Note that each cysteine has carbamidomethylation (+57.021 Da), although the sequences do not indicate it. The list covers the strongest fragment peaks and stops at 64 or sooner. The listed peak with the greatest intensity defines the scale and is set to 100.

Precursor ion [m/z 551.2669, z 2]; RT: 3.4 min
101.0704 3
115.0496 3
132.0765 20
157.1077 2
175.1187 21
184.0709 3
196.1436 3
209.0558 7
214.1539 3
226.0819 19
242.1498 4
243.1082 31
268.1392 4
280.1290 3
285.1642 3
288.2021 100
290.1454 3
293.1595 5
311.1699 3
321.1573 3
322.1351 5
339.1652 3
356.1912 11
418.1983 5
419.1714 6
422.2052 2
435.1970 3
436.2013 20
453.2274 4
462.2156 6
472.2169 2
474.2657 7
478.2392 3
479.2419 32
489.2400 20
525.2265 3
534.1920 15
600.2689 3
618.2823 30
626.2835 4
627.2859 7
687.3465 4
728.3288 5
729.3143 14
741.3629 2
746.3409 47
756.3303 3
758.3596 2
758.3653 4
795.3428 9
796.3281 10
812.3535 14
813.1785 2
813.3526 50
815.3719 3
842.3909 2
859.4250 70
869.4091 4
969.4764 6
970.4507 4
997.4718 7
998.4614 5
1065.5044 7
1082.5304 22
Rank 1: NQLQEAQDR 99%
Modifications: none; Calculated monoisotopic mass: 1100.5210 Da; Share of listed intensity explained: 42%; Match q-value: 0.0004; Precursor neutral mass: 1100.519 Da
Peak labels:
mz,ion
859.4250,y7
746.3409,y6
243.1082,b2
618.2823,y5
175.1187,y1
489.2400,y4
226.0819,b2-NH3
729.3143,y6-NH3
356.1912,b3
969.4764,y8-H2O
728.3288,y6-H2O
970.4507,y8-NH3
242.1498,int QL
290.1454,y2
600.2689,y5-H2O
339.1652,b3-NH3
214.1539,int QL-CO
101.0704,immonium Q
157.1077,y1-H2O
842.3909,y7-NH3
472.2169,y4-NH3

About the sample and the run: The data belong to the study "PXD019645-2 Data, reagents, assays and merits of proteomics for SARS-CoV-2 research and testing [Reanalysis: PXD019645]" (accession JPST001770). Peptides were produced with trypsin as the protease. The experiment used Orbitrap Fusion Lumos as its mass spectrometer.